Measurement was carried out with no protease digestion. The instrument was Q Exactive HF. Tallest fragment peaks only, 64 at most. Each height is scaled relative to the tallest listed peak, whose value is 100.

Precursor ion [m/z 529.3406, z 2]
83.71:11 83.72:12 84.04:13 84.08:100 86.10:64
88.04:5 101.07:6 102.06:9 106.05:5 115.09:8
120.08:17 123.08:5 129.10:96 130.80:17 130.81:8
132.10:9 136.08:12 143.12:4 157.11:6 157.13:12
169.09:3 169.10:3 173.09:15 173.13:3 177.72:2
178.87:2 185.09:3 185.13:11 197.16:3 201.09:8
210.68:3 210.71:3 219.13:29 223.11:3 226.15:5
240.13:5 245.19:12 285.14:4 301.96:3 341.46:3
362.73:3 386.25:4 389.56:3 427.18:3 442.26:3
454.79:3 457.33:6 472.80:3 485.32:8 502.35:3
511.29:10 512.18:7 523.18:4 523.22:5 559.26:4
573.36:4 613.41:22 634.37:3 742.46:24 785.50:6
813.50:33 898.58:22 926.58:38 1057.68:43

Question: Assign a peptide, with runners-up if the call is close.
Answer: RTKVKEALL 0.99

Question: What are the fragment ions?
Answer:
imm. E-H2O: 84.04
imm. K-NH3: 84.08
imm. L/I: 86.10
imm. E: 102.06
y1: 132.10
y2: 245.19
b6-H2O++: 362.73
b3: 386.25
internal KEAL: 442.26
b8-H2O++: 454.79
a4: 457.33
b4: 485.32
y5: 573.36
b5: 613.41
b6: 742.46
a7: 785.50
b7: 813.50
a8: 898.58
b8: 926.58
precursor: 1057.68

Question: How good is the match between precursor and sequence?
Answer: The mass error is +1.1 ppm, as the calculated m/z is 529.3400.

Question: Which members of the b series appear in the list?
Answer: b3, b4, b5, b6, b7 and b8.